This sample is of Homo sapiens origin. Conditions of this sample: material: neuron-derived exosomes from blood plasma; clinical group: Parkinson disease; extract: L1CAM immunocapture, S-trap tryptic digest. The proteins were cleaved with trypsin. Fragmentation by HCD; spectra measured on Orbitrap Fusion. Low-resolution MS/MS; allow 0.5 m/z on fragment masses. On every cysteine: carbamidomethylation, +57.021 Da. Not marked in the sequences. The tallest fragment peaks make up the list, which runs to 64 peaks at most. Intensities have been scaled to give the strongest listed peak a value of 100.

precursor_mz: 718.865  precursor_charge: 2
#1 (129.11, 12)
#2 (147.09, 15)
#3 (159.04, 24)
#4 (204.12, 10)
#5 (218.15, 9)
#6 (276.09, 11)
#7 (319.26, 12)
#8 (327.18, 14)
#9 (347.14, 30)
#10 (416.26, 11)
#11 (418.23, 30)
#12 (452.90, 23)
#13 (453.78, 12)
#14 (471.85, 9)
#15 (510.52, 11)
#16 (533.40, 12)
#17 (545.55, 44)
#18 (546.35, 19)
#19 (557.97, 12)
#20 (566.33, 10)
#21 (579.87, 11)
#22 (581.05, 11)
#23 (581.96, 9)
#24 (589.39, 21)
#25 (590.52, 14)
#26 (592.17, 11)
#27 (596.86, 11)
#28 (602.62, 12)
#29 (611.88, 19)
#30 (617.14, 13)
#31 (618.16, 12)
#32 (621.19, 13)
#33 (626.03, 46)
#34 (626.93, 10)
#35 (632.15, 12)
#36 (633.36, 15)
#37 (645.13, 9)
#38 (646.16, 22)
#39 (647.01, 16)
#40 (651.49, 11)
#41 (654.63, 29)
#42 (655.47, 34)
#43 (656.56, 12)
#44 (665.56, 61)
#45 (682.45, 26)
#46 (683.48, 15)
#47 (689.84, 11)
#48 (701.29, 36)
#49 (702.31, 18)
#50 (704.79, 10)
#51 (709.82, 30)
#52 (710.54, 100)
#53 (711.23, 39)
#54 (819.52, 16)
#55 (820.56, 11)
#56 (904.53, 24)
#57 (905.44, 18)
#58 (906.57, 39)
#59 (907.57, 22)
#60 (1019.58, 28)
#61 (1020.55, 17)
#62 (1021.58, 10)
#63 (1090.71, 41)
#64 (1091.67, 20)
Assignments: 129.11 y1-H2O | 147.09 y1 | 319.26 a2 | 347.14 b2 | 416.26 y3 | 418.23 b3 | 510.52 y8²⁺ | 545.55 y4 | 626.03 y10²⁺ | 682.45 y5 | 683.48 y5 M+1 | 709.82 prec-H2O²⁺ | 819.52 y6 | 906.57 y7 | 907.57 y7 M+1 | 1019.58 y8 | 1020.55 y8 M+1 | 1090.71 y9 | 1091.67 y9 M+1
Assignment: WCALSHHERLK
Confidence: near certain
Other possibilities: none
Chemical formula: C63H97N21O16S
Explained intensity: 36%
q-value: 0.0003
Organism: Homo sapiens